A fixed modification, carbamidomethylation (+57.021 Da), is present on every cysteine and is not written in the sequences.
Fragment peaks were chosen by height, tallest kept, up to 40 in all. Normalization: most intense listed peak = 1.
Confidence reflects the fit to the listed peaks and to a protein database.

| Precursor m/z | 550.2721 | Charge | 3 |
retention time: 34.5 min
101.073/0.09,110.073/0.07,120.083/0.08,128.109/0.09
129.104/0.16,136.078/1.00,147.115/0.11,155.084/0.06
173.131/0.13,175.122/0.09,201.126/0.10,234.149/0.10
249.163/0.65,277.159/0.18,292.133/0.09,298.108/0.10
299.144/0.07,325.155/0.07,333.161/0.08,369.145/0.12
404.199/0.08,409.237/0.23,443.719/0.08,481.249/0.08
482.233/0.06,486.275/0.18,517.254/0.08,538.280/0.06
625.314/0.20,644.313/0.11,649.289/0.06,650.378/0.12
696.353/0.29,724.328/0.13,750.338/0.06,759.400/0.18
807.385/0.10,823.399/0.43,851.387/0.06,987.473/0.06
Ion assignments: 101.073 a1, 110.073 imm H, 136.078 imm Y, 175.122 y1, 249.163 int LY-CO, 277.159 int LY, 292.133 int YQ, 298.108 b3-NH3, 369.145 b4-NH3, 404.199 y7-NH3^2+, 409.237 y3, 481.249 b5-H2O, 482.233 b5-NH3, 538.280 y4, 625.314 y5, 644.313 b6-H2O, 696.353 y6, 807.385 y7-NH3, 987.473 y8
Interpretation: QGEALYYQASEPHR
Probability: 0.90
Alternatives: n/a
Molecular formula: C72H105N21O24
Calculated monoisotopic mass: 1647.7641 Da
Precursor error: +18.4 ppm
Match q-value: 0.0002
Taxon: Brochothrix thermosphacta
Precursor neutral mass: 1647.794 Da

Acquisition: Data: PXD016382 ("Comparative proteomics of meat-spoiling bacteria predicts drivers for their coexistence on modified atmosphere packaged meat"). Sample details: material: bacterial cells; medium: meat simulation medium; time: exponential growth phase. Protein digestion was performed with trypsin. Instrument = Q Exactive HF-X; fragmentation = HCD.